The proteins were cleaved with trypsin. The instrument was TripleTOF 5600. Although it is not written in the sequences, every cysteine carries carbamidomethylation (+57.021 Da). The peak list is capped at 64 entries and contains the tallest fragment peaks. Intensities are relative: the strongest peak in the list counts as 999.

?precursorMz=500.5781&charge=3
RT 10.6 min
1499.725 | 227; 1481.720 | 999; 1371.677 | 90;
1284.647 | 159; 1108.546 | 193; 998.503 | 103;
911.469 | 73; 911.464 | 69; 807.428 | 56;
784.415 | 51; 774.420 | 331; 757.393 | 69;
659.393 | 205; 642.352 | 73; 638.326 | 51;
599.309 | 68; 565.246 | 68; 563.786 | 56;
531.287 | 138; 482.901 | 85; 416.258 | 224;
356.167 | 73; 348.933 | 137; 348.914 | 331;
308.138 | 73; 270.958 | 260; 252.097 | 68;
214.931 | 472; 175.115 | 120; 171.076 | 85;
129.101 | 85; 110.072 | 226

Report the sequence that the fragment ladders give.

Neutral precursor mass: 1498.712 Da, from m/z 500.5781 at charge 3+.

y-ion series, C-terminus onward, starting at 19.018 (water plus a proton):
y1 175.115: +156.097 = R
y3 416.258: +241.143 = possibly L/I + Q (order not shown)
y4 531.287: +115.029 = D
y5 659.393: +128.106 = K
y6 774.420: +115.027 = D
y7 911.469: +137.049 = H
y8 998.503: +87.034 = S
y? 1284.647: +286.144 = a stretch of undetermined residues
y? 1371.677: +87.030 = S
Between the last y ion and the whole peptide (MH+): 128.04 = Q

That gives QS<gap 286.144>SHDKD<gap 241.143>R; these steps do not settle the rest.

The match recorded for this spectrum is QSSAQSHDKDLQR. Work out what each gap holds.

The gap of 286.144 is SAQ, calculated 286.128.
The gap of 241.143 is LQ, calculated 241.143.
The whole peptide comes to 1498.712 Da, against 1498.712 measured.

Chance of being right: 99%
Annotation: [(110.072, "imm H"), (175.115, "y1"), (356.167, "b4-H2O"), (416.258, "y3"), (531.287, "y4"), (563.786, "y9^2"), (599.309, "y10^2"), (642.352, "y5-NH3"), (659.393, "y5"), (757.393, "y6-NH3"), (774.420, "y6"), (911.469, "y7"), (998.503, "y8"), (1108.546, "y9-H2O"), (1284.647, "y11"), (1371.677, "y12"), (1499.725, "precursor")]